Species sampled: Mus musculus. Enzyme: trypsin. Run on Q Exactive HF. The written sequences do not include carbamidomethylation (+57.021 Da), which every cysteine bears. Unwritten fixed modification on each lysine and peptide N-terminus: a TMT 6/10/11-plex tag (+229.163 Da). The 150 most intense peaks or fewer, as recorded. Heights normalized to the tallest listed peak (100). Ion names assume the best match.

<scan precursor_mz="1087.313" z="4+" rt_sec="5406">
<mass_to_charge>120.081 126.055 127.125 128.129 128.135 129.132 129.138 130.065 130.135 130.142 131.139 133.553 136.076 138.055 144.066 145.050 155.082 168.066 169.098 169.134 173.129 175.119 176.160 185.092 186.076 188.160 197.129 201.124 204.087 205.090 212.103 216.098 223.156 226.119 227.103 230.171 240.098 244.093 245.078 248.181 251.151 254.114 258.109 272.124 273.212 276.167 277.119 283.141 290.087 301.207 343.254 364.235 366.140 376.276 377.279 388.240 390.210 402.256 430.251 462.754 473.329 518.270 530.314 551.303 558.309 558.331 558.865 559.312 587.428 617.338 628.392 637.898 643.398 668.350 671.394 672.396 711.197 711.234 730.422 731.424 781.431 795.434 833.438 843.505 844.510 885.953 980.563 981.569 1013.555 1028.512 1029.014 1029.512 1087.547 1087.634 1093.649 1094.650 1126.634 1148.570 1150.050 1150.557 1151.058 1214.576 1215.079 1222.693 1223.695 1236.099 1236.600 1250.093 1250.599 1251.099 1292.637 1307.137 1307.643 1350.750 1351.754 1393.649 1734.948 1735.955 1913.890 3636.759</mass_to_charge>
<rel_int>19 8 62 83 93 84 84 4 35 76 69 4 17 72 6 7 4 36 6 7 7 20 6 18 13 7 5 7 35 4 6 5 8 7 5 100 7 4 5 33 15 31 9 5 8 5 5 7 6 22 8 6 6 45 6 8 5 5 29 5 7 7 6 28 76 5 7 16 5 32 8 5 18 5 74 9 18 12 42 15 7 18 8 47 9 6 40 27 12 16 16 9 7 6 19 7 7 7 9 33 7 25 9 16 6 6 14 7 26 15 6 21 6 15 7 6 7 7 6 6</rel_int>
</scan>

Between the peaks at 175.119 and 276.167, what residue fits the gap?
The gap is 101.048, which matches threonine (T), residue mass 101.048.

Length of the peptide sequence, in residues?
Length: 37 residues.

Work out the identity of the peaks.
127.125 reporter ion
128.129 reporter ion
128.135 reporter ion
129.132 reporter ion
129.138 reporter ion
130.135 reporter ion
130.142 reporter ion
131.139 reporter ion
175.119 y1
230.171 cleaved tag
254.114 internal PSS-H2O
272.124 internal PSS
273.212 a1
276.167 y2
301.207 b1
364.235 internal LHL
390.210 y3
402.256 a2
430.251 b2
518.270 y4
530.314 a3
558.309 b3
559.312 b3 isotope
617.338 y5
643.398 a4
671.394 b4
672.396 b4 isotope
730.422 y6
731.424 y6 isotope
843.505 y7
844.510 y7 isotope
980.563 y8
981.569 y8 isotope
1013.555 b8
1028.512 b17^2+
1029.014 b17^2+ isotope
1029.512 b17^2+ 2nd isotope
1093.649 y9
1094.650 y9 isotope
1126.634 b9
1150.050 b19^2+
1214.576 b20^2+
1215.079 b20^2+ isotope
1222.693 y10
1223.695 y10 isotope
1250.093 b21^2+
1350.750 y11
1351.754 y11 isotope
1734.948 y15
1735.955 y15 isotope

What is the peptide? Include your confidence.
AEQLPSSALQGSEQREDQDEALPSSIQELHLLVQNTR, 90%